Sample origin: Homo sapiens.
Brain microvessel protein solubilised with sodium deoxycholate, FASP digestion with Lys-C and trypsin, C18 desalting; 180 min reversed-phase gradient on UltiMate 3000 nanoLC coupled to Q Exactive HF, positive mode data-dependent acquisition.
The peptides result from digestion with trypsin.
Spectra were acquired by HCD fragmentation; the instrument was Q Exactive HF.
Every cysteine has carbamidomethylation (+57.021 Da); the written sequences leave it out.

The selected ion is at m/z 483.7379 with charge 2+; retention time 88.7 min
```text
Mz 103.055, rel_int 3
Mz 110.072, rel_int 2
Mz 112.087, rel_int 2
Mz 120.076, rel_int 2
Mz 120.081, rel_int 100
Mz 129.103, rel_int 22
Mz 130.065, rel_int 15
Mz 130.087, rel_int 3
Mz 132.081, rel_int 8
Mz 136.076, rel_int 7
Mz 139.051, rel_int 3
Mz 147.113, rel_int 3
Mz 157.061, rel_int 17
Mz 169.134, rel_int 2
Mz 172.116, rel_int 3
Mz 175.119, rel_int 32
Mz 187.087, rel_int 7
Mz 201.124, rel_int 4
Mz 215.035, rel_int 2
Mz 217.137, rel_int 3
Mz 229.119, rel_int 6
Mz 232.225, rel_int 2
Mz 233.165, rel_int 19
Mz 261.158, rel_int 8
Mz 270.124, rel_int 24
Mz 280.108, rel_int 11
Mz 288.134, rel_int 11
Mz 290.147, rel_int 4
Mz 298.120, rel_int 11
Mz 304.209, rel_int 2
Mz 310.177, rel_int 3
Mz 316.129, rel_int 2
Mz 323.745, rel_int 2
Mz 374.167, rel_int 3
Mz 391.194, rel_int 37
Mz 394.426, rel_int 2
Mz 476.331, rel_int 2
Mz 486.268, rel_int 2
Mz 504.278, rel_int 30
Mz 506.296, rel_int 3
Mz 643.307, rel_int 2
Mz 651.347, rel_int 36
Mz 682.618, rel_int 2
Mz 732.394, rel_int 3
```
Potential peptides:
* EWFLTDR 99%
PTMs: none; Formula: C45H63N11O13; Calculated monoisotopic mass: 965.4607 Da; Share of listed intensity explained: 64%; Bond coverage: 5 of 6; Protein: Basal cell adhesion molecule (BCAM, P50895); Residues: 65-71; Observed mass: 965.461 Da; Cleavage: one end was not made by the enzyme; Order taken from the database: E1-W2
Peak assignments:
120.081 F immonium
391.194 y3
651.347 y5
175.119 y1
504.278 y4
233.165 FL-28 internal
288.134 a2
298.120 b2-18
261.158 FL internal
290.147 y2
374.167 y3-17
112.087 R-17 immonium
316.129 b2
486.268 y4-18